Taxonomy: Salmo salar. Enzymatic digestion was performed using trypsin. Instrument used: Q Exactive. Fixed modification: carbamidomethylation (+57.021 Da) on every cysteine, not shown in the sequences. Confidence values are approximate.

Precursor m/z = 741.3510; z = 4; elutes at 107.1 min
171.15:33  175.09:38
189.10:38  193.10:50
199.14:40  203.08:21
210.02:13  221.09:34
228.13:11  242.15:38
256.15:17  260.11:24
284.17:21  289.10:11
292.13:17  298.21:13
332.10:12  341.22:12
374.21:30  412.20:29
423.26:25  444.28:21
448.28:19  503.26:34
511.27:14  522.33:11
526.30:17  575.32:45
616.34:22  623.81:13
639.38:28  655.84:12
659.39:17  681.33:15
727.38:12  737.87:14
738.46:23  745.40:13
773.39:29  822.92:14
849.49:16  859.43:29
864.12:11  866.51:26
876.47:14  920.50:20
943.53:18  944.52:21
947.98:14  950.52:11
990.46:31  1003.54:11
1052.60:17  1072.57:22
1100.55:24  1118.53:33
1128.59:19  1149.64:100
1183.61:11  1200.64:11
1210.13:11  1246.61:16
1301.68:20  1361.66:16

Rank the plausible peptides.
GYAEFSVDQASYVALDKQMDQLEAQR 0.99

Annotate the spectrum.
y3 374.21, y4 503.26, y5 616.34, y7 859.43, y8 990.46, y9 1118.53, y10 1246.61, y10^2 623.81, y11 1361.66, y11^2 681.33, y12^2 737.87, y13^2 773.39, y14^2 822.92, y16^2 947.98, b2 221.09, b3 292.13, y6-NH3 727.38, b2-H2O 203.08, a2 193.10
Likely co-fragmented peptide: VVIQLFGYTQEANVHVYLK/3 at m/z 741.08, with b2 199.14, y3 423.26, y4 522.33, y5 659.39, y8 943.53, y9 1072.57, y10 1200.64, y11 1301.68